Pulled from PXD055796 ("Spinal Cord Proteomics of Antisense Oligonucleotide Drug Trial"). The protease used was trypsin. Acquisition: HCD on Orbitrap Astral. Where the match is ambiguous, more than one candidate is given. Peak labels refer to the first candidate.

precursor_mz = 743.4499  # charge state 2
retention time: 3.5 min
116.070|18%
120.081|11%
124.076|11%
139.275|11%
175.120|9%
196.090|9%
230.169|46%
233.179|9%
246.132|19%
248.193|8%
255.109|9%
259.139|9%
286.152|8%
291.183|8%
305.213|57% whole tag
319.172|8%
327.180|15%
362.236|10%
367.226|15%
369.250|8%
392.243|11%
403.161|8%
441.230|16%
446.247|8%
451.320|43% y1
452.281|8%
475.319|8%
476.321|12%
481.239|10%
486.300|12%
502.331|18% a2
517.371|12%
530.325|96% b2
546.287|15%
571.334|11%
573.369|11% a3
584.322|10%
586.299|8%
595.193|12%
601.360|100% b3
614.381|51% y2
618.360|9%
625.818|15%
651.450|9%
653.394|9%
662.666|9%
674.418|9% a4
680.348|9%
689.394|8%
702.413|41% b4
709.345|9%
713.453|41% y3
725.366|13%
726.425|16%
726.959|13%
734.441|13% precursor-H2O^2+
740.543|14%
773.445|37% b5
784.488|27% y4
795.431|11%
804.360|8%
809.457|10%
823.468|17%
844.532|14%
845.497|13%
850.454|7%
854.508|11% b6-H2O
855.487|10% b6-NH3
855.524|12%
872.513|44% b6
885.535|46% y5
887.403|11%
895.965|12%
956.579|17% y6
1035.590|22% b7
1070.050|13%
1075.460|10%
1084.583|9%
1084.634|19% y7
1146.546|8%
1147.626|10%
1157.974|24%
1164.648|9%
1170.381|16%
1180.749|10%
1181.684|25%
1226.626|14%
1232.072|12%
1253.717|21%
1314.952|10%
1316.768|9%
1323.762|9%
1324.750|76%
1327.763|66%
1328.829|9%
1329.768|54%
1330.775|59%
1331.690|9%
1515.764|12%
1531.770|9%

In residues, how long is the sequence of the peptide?
Peptide length = 8 residues.

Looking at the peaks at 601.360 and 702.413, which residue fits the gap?
A residue mass of 101.048, that of threonine (T), matches the observed gap of 101.053.

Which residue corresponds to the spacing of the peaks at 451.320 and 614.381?
For a gap of 163.061, the match is tyrosine (Y), with residue mass 163.063.

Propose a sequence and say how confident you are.
1. (tmtpro)-PQATAVYK(tmtpro): confident, 99%

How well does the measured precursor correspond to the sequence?
The calculated m/z is 743.4497, so the error is +0.3 ppm.

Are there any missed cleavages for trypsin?
Zero missed sites.

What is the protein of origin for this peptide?
Inosine-5'-monophosphate dehydrogenase 2 (IMPDH2, P12268), residues 342 to 349.